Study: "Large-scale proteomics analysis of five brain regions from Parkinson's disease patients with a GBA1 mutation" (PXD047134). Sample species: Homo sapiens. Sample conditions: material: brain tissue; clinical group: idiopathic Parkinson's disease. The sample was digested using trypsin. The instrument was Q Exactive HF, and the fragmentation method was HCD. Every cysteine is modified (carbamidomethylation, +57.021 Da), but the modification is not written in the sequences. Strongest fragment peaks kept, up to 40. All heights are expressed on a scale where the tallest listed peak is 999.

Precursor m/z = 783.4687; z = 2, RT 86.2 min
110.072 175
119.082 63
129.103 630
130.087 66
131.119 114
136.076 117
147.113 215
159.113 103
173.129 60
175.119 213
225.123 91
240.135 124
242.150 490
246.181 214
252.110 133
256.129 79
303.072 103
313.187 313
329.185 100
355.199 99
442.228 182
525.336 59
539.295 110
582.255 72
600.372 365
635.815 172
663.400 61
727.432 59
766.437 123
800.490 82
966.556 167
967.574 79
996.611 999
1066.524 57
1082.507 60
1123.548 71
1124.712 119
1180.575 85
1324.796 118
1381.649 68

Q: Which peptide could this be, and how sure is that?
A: IQAEKPVSIPSAVVK
P(correct): 0.99
Competing matches: -

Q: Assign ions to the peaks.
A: 129.103 y1-H2O; 130.087 y1-NH3; 147.113 y1; 225.123 b2-NH3; 242.150 b2; 246.181 y2; 256.129 internal PSA; 313.187 b3; 329.185 internal AEK; 355.199 internal EKP; 442.228 b4; 600.372 y6; 800.490 y8; 966.556 b9; 996.611 y10; 1124.712 y11; 1324.796 y13

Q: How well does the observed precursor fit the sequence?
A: Calc. m/z 783.4667, error +2.6 ppm.

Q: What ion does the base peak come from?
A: Peak at m/z 996.611, assigned y10: the last 10 residues (PVSIPSAVVK), charge 1+.